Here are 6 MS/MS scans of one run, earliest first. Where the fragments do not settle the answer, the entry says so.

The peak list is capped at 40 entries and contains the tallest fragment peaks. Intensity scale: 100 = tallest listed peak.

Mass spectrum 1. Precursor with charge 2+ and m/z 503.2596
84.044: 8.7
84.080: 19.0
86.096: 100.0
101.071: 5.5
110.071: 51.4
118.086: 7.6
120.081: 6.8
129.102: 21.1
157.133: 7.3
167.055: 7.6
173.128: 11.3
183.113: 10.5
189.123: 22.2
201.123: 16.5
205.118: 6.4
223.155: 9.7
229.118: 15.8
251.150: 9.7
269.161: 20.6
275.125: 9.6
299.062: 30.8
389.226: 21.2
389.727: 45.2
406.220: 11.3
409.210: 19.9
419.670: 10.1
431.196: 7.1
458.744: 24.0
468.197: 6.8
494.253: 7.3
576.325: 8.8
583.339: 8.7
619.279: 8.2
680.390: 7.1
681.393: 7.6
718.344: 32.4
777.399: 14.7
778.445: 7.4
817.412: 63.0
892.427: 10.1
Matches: {"LDSNAVHHI": "90%"}
Molecular formula: C43H68N14O14; Error: +0.7 ppm; Protein match: Methionine adenosyltransferase 2 subunit beta (MAT2B, Q9NZL9); Residues: 73-81
Fragment annotation:
84.044: 8.7 (?)
84.080: 19.0 (?)
86.096: 100.0 (imm. L/I)
101.071: 5.5 (?)
110.071: 51.4 (imm. H)
118.086: 7.6 (?)
120.081: 6.8 (?)
129.102: 21.1 (?)
157.133: 7.3 (?)
167.055: 7.6 (?)
173.128: 11.3 (?)
183.113: 10.5 (?)
189.123: 22.2 (?)
201.123: 16.5 (a2+)
205.118: 6.4 (?)
223.155: 9.7 (?)
229.118: 15.8 (b2+)
251.150: 9.7 (y2-H2O+)
269.161: 20.6 (y2+)
275.125: 9.6 (?)
299.062: 30.8 (?)
389.226: 21.2 (?)
389.727: 45.2 (?)
406.220: 11.3 (y3+)
409.210: 19.9 (?)
419.670: 10.1 (?)
431.196: 7.1 (?)
458.744: 24.0 (?)
468.197: 6.8 (?)
494.253: 7.3 (prec-H2O++)
576.325: 8.8 (y5+)
583.339: 8.7 (?)
619.279: 8.2 (?)
680.390: 7.1 (?)
681.393: 7.6 (?)
718.344: 32.4 (?)
777.399: 14.7 (y7+)
778.445: 7.4 (?)
817.412: 63.0 (?)
892.427: 10.1 (y8+)

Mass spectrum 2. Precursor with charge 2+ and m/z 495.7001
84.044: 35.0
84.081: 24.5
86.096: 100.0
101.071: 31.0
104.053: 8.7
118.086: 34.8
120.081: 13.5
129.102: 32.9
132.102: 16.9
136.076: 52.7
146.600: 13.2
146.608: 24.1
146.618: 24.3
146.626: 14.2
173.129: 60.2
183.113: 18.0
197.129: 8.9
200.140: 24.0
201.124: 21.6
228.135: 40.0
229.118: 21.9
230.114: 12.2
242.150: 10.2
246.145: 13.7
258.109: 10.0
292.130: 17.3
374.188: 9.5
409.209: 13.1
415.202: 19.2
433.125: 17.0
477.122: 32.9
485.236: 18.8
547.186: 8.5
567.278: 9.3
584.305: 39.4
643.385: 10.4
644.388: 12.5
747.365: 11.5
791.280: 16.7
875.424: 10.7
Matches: unidentified

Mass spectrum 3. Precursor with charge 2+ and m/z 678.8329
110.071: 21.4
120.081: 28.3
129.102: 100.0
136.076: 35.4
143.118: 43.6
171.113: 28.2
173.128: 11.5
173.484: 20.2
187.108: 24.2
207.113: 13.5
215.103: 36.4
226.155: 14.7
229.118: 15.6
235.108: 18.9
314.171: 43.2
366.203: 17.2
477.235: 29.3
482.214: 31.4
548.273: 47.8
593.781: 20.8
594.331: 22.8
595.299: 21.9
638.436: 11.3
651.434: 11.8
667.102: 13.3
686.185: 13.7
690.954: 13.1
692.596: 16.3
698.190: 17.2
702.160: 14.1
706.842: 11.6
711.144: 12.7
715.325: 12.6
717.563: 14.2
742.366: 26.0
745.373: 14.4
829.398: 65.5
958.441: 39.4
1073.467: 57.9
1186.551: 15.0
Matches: no peptide assigned

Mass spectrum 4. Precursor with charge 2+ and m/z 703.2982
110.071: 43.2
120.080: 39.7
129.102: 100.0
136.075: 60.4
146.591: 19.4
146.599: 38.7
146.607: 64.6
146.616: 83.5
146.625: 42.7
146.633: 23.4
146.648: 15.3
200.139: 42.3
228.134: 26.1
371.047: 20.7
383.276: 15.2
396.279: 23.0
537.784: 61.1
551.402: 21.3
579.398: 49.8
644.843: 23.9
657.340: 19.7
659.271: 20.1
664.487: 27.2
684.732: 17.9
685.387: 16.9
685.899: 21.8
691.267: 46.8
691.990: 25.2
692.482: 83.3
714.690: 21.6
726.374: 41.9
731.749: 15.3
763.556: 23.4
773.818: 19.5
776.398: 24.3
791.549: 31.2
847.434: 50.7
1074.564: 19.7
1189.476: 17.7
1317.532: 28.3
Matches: no confident match

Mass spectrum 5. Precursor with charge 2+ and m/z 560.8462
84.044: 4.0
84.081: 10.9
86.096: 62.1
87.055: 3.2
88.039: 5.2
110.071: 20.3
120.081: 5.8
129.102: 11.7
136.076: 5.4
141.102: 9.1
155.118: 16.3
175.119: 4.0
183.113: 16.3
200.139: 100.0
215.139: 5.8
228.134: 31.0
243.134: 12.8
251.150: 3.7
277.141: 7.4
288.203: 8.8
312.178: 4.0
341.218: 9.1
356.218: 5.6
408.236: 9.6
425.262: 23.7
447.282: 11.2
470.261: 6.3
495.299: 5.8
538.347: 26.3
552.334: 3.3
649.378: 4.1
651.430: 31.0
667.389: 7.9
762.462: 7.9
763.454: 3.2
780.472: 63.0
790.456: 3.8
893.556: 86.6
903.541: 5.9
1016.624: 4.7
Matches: {"NILELLHRL": "98%"}
Molecular formula: C51H89N15O13; Error: +1.3 ppm; Protein match: Condensin complex subunit 3 (NCAPG, Q9BPX3); Residues: 280-288
Fragment annotation:
84.044: 4.0 (imm. E-H2O)
84.081: 10.9 (?)
86.096: 62.1 (imm. L/I)
87.055: 3.2 (a1+)
88.039: 5.2 (?)
110.071: 20.3 (imm. H)
120.081: 5.8 (?)
129.102: 11.7 (?)
136.076: 5.4 (?)
141.102: 9.1 (?)
155.118: 16.3 (?)
175.119: 4.0 (?)
183.113: 16.3 (?)
200.139: 100.0 (a2+)
215.139: 5.8 (int. LE-CO)
228.134: 31.0 (b2+)
243.134: 12.8 (int. LE)
251.150: 3.7 (int. LH)
277.141: 7.4 (?)
288.203: 8.8 (y2+)
312.178: 4.0 (?)
341.218: 9.1 (b3+)
356.218: 5.6 (int. ILE)
408.236: 9.6 (y3-NH3+)
425.262: 23.7 (y3+)
447.282: 11.2 (y7++)
470.261: 6.3 (b4+)
495.299: 5.8 (b8++)
538.347: 26.3 (y4+)
552.334: 3.3 (prec-NH3++)
649.378: 4.1 (?)
651.430: 31.0 (y5+)
667.389: 7.9 (?)
762.462: 7.9 (y6-H2O+)
763.454: 3.2 (y6-NH3+)
780.472: 63.0 (y6+)
790.456: 3.8 (?)
893.556: 86.6 (y7+)
903.541: 5.9 (?)
1016.624: 4.7 (?)

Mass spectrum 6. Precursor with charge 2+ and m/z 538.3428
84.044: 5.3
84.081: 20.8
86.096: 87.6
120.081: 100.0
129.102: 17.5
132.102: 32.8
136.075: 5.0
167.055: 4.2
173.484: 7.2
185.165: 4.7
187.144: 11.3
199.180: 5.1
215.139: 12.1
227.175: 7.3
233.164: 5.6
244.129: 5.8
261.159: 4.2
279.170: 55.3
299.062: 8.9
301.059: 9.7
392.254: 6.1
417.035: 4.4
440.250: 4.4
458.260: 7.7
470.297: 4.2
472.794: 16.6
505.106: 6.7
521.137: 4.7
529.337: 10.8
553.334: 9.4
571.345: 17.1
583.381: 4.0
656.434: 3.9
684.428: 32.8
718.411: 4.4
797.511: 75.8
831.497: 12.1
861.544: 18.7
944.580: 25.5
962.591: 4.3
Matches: {"LTDKLLIFL": "99%"}
Molecular formula: C53H90N10O13; Error: +2.0 ppm; Protein match: Vesicle transport protein SEC20 (BNIP1, Q12981); Residues: 199-207
Fragment annotation:
84.044: 5.3 (?)
84.081: 20.8 (imm. K-NH3)
86.096: 87.6 (imm. L/I)
120.081: 100.0 (imm. F)
129.102: 17.5 (?)
132.102: 32.8 (y1+)
136.075: 5.0 (?)
167.055: 4.2 (?)
173.484: 7.2 (?)
185.165: 4.7 (?)
187.144: 11.3 (a2+)
199.180: 5.1 (int. LL-CO)
215.139: 12.1 (b2+)
227.175: 7.3 (int. LL)
233.164: 5.6 (?)
244.129: 5.8 (int. DK)
261.159: 4.2 (y2-H2O+)
279.170: 55.3 (y2+)
299.062: 8.9 (?)
301.059: 9.7 (?)
392.254: 6.1 (y3+)
417.035: 4.4 (?)
440.250: 4.4 (b4-H2O+)
458.260: 7.7 (b4+)
470.297: 4.2 (int. DKLL)
472.794: 16.6 (b8++)
505.106: 6.7 (?)
521.137: 4.7 (?)
529.337: 10.8 (prec-H2O++)
553.334: 9.4 (b5-H2O+)
571.345: 17.1 (b5+)
583.381: 4.0 (?)
656.434: 3.9 (a6+)
684.428: 32.8 (b6+)
718.411: 4.4 (?)
797.511: 75.8 (b7+)
831.497: 12.1 (?)
861.544: 18.7 (y7+)
944.580: 25.5 (b8+)
962.591: 4.3 (y8+)

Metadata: The sample under study is from Homo sapiens. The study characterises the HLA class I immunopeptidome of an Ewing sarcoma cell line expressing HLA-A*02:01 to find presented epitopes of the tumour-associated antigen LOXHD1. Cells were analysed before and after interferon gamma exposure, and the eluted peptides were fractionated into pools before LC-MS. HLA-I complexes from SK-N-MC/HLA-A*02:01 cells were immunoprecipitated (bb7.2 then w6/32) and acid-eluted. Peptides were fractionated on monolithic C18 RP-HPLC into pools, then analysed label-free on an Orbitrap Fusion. Sample details: run type: fraction series; strain: SK-N-MC expressing HLA-A*02:01; material: cells; health: Ewing sarcoma; treatment: interferon gamma; dose: 100 IU/mL; time: 24 h; extract: HLA class I peptides (bb7.2 immunoprecipitation); fraction: 9. No protease digestion was performed before the peptides were measured. MS/MS on Orbitrap Fusion, fragmentation by HCD.